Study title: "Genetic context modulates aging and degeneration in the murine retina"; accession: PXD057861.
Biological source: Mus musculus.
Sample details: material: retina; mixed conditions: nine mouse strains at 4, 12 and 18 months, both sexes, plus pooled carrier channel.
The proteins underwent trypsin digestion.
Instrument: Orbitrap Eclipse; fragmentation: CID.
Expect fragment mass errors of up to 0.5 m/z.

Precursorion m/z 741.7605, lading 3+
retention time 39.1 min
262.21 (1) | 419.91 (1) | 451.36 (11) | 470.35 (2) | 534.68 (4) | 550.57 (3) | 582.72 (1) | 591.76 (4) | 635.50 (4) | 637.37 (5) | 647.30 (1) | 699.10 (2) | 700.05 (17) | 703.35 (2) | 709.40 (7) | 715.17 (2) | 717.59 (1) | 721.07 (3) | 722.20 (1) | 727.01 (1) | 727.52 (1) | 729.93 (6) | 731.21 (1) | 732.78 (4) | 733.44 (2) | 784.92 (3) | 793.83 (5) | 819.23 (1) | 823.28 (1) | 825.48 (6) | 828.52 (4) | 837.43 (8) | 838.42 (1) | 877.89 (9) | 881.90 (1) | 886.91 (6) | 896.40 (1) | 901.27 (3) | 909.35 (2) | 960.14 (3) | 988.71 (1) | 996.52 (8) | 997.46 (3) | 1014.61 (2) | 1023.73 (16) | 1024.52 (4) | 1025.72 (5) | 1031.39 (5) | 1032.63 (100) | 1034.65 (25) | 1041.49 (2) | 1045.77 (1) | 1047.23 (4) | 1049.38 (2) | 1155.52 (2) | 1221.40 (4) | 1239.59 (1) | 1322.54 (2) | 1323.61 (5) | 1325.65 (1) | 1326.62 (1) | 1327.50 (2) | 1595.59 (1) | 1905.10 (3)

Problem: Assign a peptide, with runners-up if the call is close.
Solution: [+304.2071]-TK[+304.2071]TENSESTSVK[+304.2071] (very strong)

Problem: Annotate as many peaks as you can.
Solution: 700.05: b_7++, 1023.73: y_7-H2O, 451.36: y_1, 877.89: b_11-H2O++, 837.43: b_10++, 825.48: y_5, 886.91: b_11++, 637.37: y_3, 793.83: b_9++, 828.52: b_10-H2O++, 534.68: b_4++, 635.50: b_6++, 591.76: b_5++, 784.92: b_9-H2O++, 550.57: y_2, 1041.49: y_7

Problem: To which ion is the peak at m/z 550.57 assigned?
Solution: What appears at m/z 550.57 is y_2, namely the last 2 residues (VK), charge 1+.

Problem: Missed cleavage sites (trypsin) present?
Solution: The missed-cleavage count is 1, with no cut after K2.